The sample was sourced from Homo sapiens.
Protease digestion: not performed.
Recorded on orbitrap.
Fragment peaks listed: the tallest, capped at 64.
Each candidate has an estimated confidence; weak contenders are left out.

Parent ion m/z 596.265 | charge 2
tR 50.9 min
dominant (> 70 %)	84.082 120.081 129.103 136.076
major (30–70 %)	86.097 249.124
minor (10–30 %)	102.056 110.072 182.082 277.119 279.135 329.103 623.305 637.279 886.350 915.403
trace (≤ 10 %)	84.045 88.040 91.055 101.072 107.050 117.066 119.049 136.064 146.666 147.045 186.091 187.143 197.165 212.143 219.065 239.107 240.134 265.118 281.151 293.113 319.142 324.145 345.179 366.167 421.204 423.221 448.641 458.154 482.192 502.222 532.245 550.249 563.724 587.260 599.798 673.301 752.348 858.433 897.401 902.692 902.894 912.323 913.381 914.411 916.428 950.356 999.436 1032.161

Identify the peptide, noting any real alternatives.
FEYEKESPY (confidence 0.99)

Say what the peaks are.
immonium E-H2O (84.05), immonium K-NH3 (84.08), immonium E (102.06), immonium F (120.08), immonium Y (136.08), y1 (182.08), a2 (249.12), int(EY-CO) (265.12), b2 (277.12), y2 (279.14), int(EY) (293.11), int(KES) (345.18), y3 (366.17), int(EYEK) (550.25), precursor-H2O 2+ (587.26), y5 (623.31), y6 (752.35), y7-H2O (897.40), y7 (915.40)

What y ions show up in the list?
y1, y2, y3, y5, y6 and y7.

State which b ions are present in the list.
b2.

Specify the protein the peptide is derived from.
Tight junction protein 1 (TJP1, Q07157), residues 525 to 533.